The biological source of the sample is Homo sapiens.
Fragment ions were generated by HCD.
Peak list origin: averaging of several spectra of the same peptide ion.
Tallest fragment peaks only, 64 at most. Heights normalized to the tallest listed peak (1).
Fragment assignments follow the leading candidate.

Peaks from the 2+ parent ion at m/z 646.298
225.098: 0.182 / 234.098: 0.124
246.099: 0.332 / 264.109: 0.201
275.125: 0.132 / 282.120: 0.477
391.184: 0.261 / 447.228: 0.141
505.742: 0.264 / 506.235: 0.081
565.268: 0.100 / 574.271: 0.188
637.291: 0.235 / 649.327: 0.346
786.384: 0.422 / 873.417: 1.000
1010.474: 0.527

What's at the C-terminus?
Arginine [R].

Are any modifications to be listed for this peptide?
No, none to report.

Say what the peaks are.
447.228 = y4 | 649.327 = y6 | 786.384 = y7 | 873.417 = y8 | 1010.474 = y9 | 505.742 = y9^2+ | 574.271 = y10^2+ | 282.120 = b3 | 565.268 = y10-H2O^2+ | 264.109 = b3-H2O | 637.291 = precursor-H2O^2+ | 225.098 = internal SH | 275.125 = internal HH | 506.235 = y9^2+ isotope

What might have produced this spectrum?
GSHHSHTTSQGR
ID confidence: very high, 99%
Competing matches: none close

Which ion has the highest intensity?
mz=873.417; ion=y8; description=the last 8 residues (SHTTSQGR), charge 1+

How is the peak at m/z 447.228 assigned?
The ion observed at m/z 447.228 is y4. It represents the last 4 residues (SQGR), charge 1+.

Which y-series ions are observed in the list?
y4, y6, y7, y8, y9 and y10.

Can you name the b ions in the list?
b3.